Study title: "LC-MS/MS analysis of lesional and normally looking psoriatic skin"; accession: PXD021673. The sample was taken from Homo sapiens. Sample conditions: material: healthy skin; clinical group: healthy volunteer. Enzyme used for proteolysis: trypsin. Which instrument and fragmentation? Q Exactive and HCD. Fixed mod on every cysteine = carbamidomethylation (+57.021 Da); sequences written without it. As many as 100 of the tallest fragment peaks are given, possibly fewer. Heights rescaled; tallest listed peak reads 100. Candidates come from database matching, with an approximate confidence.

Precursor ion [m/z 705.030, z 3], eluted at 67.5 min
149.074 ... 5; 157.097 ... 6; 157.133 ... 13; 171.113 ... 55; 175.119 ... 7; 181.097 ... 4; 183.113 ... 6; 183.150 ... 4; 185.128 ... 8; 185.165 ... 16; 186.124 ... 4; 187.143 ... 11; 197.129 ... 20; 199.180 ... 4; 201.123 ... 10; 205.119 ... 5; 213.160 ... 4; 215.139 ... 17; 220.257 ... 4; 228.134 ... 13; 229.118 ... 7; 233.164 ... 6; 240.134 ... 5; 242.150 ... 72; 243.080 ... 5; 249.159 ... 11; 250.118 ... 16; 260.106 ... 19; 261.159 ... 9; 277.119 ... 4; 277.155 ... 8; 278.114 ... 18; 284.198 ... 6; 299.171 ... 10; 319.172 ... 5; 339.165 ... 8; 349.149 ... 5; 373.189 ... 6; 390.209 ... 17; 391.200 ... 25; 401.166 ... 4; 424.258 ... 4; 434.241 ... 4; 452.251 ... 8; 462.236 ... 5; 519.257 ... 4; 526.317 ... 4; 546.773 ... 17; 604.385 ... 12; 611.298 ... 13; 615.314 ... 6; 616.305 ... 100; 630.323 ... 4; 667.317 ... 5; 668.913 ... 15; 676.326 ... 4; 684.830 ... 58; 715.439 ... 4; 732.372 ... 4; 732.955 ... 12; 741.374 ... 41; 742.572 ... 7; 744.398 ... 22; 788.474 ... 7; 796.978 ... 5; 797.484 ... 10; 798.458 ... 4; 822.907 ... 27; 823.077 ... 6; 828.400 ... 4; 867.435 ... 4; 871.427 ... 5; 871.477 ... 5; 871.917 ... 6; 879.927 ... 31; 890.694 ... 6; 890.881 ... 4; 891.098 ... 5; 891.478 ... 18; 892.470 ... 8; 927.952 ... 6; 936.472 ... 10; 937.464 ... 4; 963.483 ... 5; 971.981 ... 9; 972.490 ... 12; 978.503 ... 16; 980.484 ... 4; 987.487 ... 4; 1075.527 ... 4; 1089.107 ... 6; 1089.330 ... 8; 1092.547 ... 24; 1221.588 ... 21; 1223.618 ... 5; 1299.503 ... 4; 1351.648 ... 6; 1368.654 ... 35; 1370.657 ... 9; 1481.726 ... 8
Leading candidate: GLALNYIFENSFKPEAGSR [0.99]
PTMs: none
Calculated mass: 2112.0640 Da
Bond coverage: 16 of 18
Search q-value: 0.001
Protein: Collagen alpha-1(XIV) chain (COL14A1, Q05707)
Location: 238-256
Specificity: one end was not made by the enzyme
Order not fixed by the main ion series: G1-L2, G17-S18
Peak labels: 157.133 [int(LA-CO)], 171.113 [b2], 175.119 [y1], 185.128 [int(LA)], 228.134 [int(LN)], 233.164 [int(IF-CO)], 242.150 [b3], 249.159 [int(YI-CO)], 250.118 [int(NY-CO)], 261.159 [int(IF)], 277.119 [int(FE)], 277.155 [int(YI)], 278.114 [int(NY)], 299.171 [int(ALN)], 319.172 [y3], 349.149 [int(NSF)], 390.209 [y4], 391.200 [int(LNY)], 452.251 [b5-NH3], 462.236 [int(ALNY)], 519.257 [y5], 546.773 [y10²⁺], 611.298 [y11²⁺], 615.314 [b6-NH3], 616.305 [y6], 676.326 [y12-NH3²⁺], 684.830 [y12²⁺], 732.372 [y13-H2O²⁺], 741.374 [y13²⁺], 744.398 [y7], 822.907 [y14²⁺], 879.927 [y15²⁺], 891.478 [y8], 927.952 [y16-NH3²⁺], 936.472 [y16²⁺], 963.483 [y17-NH3²⁺], 971.981 [y17²⁺], 972.490 [y17²⁺+i], 978.503 [y9], 1075.527 [y10-NH3], 1092.547 [y10], 1221.588 [y11], 1368.654 [y12], 1481.726 [y13]